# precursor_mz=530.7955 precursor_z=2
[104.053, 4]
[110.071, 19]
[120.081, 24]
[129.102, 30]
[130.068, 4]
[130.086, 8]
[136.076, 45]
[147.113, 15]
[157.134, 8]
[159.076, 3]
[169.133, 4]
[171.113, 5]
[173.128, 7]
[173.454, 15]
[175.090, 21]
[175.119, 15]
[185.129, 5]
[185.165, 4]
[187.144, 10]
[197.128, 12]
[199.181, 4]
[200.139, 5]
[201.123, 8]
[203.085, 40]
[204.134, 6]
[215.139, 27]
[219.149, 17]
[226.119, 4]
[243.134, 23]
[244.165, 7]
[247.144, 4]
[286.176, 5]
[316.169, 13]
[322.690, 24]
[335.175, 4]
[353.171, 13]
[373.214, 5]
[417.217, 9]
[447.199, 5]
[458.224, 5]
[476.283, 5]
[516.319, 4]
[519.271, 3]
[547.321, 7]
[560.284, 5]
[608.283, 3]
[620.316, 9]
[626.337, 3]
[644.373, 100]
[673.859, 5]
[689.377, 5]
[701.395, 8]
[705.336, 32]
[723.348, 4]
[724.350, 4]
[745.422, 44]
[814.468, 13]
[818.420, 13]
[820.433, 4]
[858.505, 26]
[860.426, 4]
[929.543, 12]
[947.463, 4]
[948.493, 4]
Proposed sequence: MAITPASLTR (prob. 99%)
Chemical formula: C45H81N13O14S
Mass error: +1.7 ppm
Matched intensity: 51%
Bonds covered: 7 of 9
Protein's organism: Sulfurospirillum multivorans
Residues whose order the peaks leave open: S7-T9
Matched peaks:
[104.053, 4] immonium M
[110.071, 19] n/a
[120.081, 24] n/a
[129.102, 30] n/a
[130.068, 4] n/a
[130.086, 8] n/a
[136.076, 45] n/a
[147.113, 15] n/a
[157.134, 8] int AI-CO
[159.076, 3] int AS
[169.133, 4] n/a
[171.113, 5] n/a
[173.128, 7] int SL-CO
[173.454, 15] n/a
[175.090, 21] a2
[175.119, 15] y1
[185.129, 5] int AI
[185.165, 4] n/a
[187.144, 10] int IT-CO
[197.128, 12] int IT-H2O
[199.181, 4] n/a
[200.139, 5] n/a
[201.123, 8] int SL
[203.085, 40] b2
[204.134, 6] n/a
[215.139, 27] int IT
[219.149, 17] n/a
[226.119, 4] n/a
[243.134, 23] n/a
[244.165, 7] n/a
[247.144, 4] n/a
[286.176, 5] int AIT
[316.169, 13] b3
[322.690, 24] y6++
[335.175, 4] n/a
[353.171, 13] n/a
[373.214, 5] y7++
[417.217, 9] b4
[447.199, 5] n/a
[458.224, 5] n/a
[476.283, 5] y4
[516.319, 4] n/a
[519.271, 3] n/a
[547.321, 7] y5
[560.284, 5] n/a
[608.283, 3] n/a
[620.316, 9] n/a
[626.337, 3] n/a
[644.373, 100] y6
[673.859, 5] n/a
[689.377, 5] n/a
[701.395, 8] n/a
[705.336, 32] n/a
[723.348, 4] n/a
[724.350, 4] n/a
[745.422, 44] y7
[814.468, 13] n/a
[818.420, 13] n/a
[820.433, 4] n/a
[858.505, 26] y8
[860.426, 4] n/a
[929.543, 12] y9
[947.463, 4] n/a
[948.493, 4] n/a
Likely interfering peptide: IELPQMSSR (2+), giving b2 243.13, y5 608.28, y6 705.34, y7 818.42, y8 947.46

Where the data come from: Organisms in this study: Sulfurospirillum multivorans and Sulfurospirillum cavolei NBRC 109482. Conditions of this sample: material: cells; extract: crude extract, short SDS gel cleanup. The protein sample was treated with trypsin for digestion. The spectra come from Orbitrap Fusion, and fragmentation was by HCD.